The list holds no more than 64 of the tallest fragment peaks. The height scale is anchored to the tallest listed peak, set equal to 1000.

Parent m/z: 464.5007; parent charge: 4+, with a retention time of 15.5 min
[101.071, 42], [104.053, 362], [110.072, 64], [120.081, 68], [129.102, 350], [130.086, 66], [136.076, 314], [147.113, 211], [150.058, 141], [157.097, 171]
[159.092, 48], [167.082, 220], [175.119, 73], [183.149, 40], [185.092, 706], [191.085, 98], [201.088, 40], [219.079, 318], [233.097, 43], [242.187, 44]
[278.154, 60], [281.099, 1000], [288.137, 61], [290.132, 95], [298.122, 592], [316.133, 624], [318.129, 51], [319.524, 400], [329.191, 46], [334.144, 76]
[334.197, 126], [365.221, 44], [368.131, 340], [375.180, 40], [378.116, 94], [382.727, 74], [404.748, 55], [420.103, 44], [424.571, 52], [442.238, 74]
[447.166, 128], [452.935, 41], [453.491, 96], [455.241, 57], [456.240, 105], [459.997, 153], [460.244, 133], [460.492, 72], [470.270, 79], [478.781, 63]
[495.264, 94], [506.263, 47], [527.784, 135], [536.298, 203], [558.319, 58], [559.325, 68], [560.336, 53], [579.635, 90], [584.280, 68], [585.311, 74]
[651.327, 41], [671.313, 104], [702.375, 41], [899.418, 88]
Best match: unknown

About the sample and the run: Organisms in this study: Nitratidesulfovibrio vulgaris str. Hildenborough and Methanococcus maripaludis S2. The protein sample was treated with trypsin for digestion. Fragment spectra were generated by HCD and measured on Orbitrap Exploris 480.